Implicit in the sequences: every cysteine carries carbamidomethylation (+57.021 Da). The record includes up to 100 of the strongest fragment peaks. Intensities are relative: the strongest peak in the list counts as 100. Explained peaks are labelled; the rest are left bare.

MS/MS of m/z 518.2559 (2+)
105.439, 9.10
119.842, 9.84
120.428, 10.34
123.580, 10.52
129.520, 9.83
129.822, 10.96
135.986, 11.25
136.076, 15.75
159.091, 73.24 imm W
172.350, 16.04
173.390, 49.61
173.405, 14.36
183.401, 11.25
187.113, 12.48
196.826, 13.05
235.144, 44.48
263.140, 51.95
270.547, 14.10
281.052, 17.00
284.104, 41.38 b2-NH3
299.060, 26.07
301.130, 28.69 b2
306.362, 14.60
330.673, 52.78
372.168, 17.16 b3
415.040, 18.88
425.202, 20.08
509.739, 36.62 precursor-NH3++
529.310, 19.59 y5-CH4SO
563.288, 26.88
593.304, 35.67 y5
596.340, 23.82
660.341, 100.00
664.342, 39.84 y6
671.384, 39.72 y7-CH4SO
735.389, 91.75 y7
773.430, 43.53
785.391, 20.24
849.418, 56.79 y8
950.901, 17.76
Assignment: WNAAAM[+15.9949]VTR [99%]
Elemental formula: C44H70N14O13S; Calculated monoisotopic mass: 1034.4967 Da; Intensity explained: 41%; Bond coverage: 4 of 8; Protein: Pyruvate dehydrogenase E1 component (aceE, A0A0D8FY29); Observed mass: 1034.497 Da; Residues whose order the peaks leave open: A5-R9

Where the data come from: Species sampled: Ferrimicrobium acidiphilum DSM 19497. Sample details: run type: fraction series; strain: DSM 19497; material: cells; fraction: basic reverse phase fraction 10. Protease used: trypsin. Recorded with HCD fragmentation (instrument: Orbitrap Fusion).